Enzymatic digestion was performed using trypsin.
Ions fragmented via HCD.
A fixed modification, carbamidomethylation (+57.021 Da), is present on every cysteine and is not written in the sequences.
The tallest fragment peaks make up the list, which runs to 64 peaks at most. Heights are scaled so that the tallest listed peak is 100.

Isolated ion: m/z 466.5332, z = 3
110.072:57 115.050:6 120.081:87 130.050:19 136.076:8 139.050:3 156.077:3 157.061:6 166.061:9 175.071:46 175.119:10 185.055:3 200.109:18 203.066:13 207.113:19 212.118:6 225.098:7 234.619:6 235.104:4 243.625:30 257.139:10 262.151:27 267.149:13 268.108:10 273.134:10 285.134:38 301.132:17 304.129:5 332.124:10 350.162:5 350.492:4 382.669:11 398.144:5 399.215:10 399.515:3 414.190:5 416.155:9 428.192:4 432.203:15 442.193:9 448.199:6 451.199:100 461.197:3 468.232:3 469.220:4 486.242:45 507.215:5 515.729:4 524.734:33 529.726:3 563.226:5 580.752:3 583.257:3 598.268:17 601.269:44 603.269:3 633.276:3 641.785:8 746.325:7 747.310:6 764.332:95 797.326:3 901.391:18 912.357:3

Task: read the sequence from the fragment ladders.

With a charge of 3+, the precursor at m/z 466.5332 amounts to 1396.578 Da as a neutral molecule.

y ions read from the C-terminal end; the starting point is water plus a proton (19.018):
y1 175.119: +156.101 = R
y2 262.151: +87.032 = S
y4 486.242: +224.091 = a gap that fits H + S (order open)
y5 601.269: +115.027 = D
y6 764.332: +163.063 = Y
y7 901.391: +137.059 = H
Intact peptide (MH+) less the final y ion: 496.19 = an unread stretch

b ladder from the N-terminus, baseline proton = 1.007:
b2 203.066: +202.059 = a gap that fits A + M, or D + S (order open)
b? 797.326: +594.260 = an unread stretch
b? 912.357: +115.031 = D

Given the precursor mass, the b ion at 203.066 and the y ion at 901.391 break bonds that are 294.14 apart: perhaps F + F

Together the steps give {202.059}{294.14}HYD{224.091}SR, with each open stretch written as its mass.

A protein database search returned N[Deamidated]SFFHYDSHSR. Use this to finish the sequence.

N[Deamidated]S weighs 202.059, for the gap of 202.059.
FF weighs 294.137, for the gap of 294.14.
SH weighs 224.091, for the gap of 224.091.
Its calculated mass is 1396.580 Da, and the precursor gives 1396.578.

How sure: 99%
Ion assignments:
110.072 → H immonium
120.081 → F immonium
136.076 → Y immonium
175.071 → a2
175.119 → y1
185.055 → b2-H2O
200.109 → y3 2+
203.066 → b2
225.098 → internal SH
234.619 → y4-H2O 2+
243.625 → y4 2+
257.139 → internal FH-CO
262.151 → y2
273.134 → internal HY-CO
285.134 → internal FH
301.132 → internal HY
332.124 → b3-H2O
382.669 → y6 2+
416.155 → internal HYD
428.192 → y10 3+
432.203 → internal FFH
442.193 → y7-H2O 2+
448.199 → internal FHY
451.199 → y7 2+
468.232 → y4-H2O
469.220 → y4-NH3
486.242 → y4
515.729 → y8-H2O 2+
524.734 → y8 2+
563.226 → internal FHYD
583.257 → y5-H2O
598.268 → y9 2+
601.269 → y5
633.276 → y10-NH3 2+
641.785 → y10 2+
746.325 → y6-H2O
747.310 → y6-NH3
764.332 → y6
797.326 → b6
901.391 → y7
912.357 → b7